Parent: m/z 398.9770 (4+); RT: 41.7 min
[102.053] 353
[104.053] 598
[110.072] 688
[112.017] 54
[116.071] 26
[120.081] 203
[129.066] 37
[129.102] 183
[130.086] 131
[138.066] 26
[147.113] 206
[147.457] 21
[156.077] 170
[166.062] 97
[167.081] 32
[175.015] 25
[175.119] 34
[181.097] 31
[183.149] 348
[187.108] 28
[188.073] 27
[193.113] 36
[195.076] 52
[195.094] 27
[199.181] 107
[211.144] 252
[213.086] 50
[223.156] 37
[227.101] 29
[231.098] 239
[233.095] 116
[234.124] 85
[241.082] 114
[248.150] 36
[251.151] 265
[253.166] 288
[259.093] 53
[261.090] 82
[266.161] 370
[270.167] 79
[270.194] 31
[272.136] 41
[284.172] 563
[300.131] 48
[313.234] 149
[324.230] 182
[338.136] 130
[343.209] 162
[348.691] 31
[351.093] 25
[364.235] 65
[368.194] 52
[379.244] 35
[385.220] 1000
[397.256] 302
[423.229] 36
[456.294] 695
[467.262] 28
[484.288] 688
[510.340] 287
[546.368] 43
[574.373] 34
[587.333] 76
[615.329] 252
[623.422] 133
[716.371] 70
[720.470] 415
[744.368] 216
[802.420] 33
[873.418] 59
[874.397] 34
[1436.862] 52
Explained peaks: [(104.053, "immonium M"), (110.072, "immonium H"), (129.102, "y1-H2O"), (130.086, "y1-NH3"), (147.113, "y1"), (183.149, "PL-CO internal"), (193.113, "b3++"), (211.144, "PL internal"), (223.156, "IH-CO internal"), (227.101, "EP internal"), (231.098, "EE-CO internal"), (233.095, "ME-CO internal"), (241.082, "EE-H2O internal"), (251.151, "IH internal"), (253.166, "b2-NH3"), (259.093, "EE internal"), (261.090, "ME internal"), (266.161, "y2-H2O"), (270.194, "b2"), (272.136, "RD internal"), (284.172, "y2"), (324.230, "PLI internal"), (364.235, "IIH internal"), (368.194, "b3-NH3"), (379.244, "y3-H2O"), (385.220, "b3"), (397.256, "y3"), (456.294, "a4"), (467.262, "b4-NH3"), (484.288, "b4"), (510.340, "y4"), (574.373, "PLIIH internal"), (587.333, "a5"), (615.329, "b5"), (623.422, "y5"), (720.470, "y6"), (744.368, "b6"), (873.418, "b7")]
Top hit: IRDVMEEPLIIHK 99%
Modified residues: none; Elemental formula: C71H121N19O20S; Precursor mass error: +2.1 ppm; Share of listed intensity explained: 79%; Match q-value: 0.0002; Precursor neutral mass: 1591.879 Da; Stretches of unproven order: I1-R2

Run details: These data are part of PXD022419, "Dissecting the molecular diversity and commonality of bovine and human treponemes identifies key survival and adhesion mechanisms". Recorded for this sample: organism: Treponema pedis; material: cell pellet. The protein sample was treated with trypsin for digestion. Spectrometer: Q Exactive.